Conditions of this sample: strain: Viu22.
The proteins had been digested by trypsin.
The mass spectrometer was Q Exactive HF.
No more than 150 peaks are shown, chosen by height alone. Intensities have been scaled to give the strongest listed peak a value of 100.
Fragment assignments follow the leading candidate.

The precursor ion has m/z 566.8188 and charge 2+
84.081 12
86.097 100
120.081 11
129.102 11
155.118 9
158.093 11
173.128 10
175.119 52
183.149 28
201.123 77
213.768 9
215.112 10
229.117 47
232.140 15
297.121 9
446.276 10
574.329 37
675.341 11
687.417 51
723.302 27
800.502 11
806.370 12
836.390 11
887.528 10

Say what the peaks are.
imm. L/I 86.097 | y1-NH3 158.093 | SL-CO internal 173.128 | y1 175.119 | SL internal 201.123 | y2-NH3 215.112 | y2 232.140 | y4 446.276 | y5 574.329 | y6 687.417 | y7 800.502 | y8 887.528

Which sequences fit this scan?
1. SGTSLIQTIGR [0.99]

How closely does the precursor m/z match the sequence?
The deviation from the calculated m/z of 566.8197 is -1.5 ppm.